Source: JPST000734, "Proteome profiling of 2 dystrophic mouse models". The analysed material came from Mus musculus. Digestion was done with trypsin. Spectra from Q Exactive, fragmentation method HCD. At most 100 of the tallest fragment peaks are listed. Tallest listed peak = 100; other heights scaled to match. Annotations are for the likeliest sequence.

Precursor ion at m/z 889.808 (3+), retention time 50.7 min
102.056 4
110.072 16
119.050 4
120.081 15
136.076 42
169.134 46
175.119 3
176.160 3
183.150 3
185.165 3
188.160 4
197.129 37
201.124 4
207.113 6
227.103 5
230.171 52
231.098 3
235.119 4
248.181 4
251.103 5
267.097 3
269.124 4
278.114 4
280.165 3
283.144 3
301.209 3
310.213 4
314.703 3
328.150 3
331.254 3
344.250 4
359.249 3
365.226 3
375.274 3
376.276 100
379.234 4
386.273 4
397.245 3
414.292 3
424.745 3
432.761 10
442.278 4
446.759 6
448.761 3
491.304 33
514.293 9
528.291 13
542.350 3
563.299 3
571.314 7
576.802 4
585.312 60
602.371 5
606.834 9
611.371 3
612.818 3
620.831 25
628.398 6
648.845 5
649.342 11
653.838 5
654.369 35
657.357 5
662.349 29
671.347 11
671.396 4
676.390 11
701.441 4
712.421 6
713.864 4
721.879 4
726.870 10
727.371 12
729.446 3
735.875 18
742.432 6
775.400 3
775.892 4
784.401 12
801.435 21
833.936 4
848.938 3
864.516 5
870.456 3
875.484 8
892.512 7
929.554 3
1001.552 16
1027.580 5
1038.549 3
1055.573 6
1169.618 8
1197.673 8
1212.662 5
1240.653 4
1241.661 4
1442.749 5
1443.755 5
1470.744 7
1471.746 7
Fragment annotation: y1 376.276 | y2 491.304 | y3 654.369 | y4 801.435 | y6 1001.552 | y8 1197.673 | b1 386.273 | b3 628.398 | b3^2 314.703 | b4 729.446 | b4^2 365.226 | b5 892.512 | b5^2 446.759 | b6 1055.573 | b6^2 528.291 | b7 1169.618 | b7^2 585.312 | b8 1240.653 | b8^2 620.831 | b10 1470.744 | b10^2 735.875 | b11^2 784.401 | b12^2 833.936 | y1-17 359.249 | y5-18 870.456 | b3-17 611.371 | b4-17 712.421 | b5-17 875.484 | b6-17 1038.549 | b7-17^2 576.802 | b9-18^2 662.349 | b10-18^2 726.870 | b11-18^2 775.400 | b11-17^2 775.892 | a5 864.516 | a6 1027.580 | a8 1212.662 | a10 1442.749 | int PV-28 169.134 | int PV 197.129 | int IS 201.124 | int EP 227.103 | int ET 231.098 | int YN 278.114 | int PVI 310.213 | int TEP 328.150 | int PVIS 397.245 | immonium E 102.056 | immonium F 120.081 | immonium Y 136.076 | whole tag 230.171 | b10-18^2 13C 727.371 | b8 13C 1241.661 | a10 13C 1443.755 | b10 13C 1471.746
Best hit: [TMT6plex]-RLETYYNATEPVISFYDK[TMT6plex]
Match probability: 99%
PTMs: a TMT 6/10/11-plex tag on the N-terminus and a TMT 6/10/11-plex tag on K18
Theoretical neutral mass: 2666.3998 Da
Cleavages seen: 14 of 17
Protein: Adenylate kinase isoenzyme 1 (Ak1, Q9R0Y5)
Order taken from the database: L2-E3, T9-E10, I13-S14